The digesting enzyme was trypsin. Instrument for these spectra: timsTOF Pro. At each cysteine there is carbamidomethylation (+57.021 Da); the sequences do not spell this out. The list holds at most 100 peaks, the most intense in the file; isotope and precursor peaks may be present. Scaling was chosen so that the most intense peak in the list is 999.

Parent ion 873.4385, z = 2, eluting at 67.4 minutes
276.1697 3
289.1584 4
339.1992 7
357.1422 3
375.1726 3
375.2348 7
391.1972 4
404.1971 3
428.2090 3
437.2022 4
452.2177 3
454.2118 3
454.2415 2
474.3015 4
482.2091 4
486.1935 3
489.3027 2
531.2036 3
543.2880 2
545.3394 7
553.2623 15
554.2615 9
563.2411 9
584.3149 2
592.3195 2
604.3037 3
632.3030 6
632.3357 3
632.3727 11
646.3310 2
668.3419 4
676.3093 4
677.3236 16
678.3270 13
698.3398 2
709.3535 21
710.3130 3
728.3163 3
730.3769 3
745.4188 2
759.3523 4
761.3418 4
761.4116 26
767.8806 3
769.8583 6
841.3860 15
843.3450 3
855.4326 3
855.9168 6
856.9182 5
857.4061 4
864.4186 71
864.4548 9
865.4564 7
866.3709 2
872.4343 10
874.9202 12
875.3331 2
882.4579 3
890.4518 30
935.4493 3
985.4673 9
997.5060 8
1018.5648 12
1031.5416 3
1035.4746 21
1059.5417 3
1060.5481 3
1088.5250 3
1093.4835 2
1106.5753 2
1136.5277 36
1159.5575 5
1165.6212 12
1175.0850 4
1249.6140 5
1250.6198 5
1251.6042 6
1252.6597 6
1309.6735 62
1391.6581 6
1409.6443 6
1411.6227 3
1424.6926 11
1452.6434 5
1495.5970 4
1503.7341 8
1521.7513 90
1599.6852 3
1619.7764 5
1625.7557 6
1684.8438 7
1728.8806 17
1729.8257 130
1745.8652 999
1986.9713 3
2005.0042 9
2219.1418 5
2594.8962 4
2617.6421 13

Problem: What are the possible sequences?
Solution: {"[-17.0265]-QLPDGSFKEESAVLSR": "99%"}

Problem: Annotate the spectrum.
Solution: y3 (375.2348), y4 (474.3015), y5 (545.3394), y6 (632.3727), y7 (761.4116), y8 (890.4518), y9 (1018.5648), y10 (1165.6212), y11 (1252.6597), y12 (1309.6735), y13 (1424.6926), y14 (1521.7513), b4 (437.2022), b7 (728.3163), b9 (985.4673), y12-H2O^2 (646.3310), y14-H2O (1503.7341), b6-H2O (563.2411), b7-H2O (710.3130), b13-H2O^2 (677.3236), p-H2O^2 (864.4186), p (1745.8652), internal PDGS (357.1422), internal PDGSFK (632.3030)
Likely interfering peptide: QPLCLTYYGVTYNR, 2+, precursor 874.43. Ions: b3 (339.1992), y9 (1136.5277), y10 (1249.6140), y11 (1409.6443), y13 (1619.7764)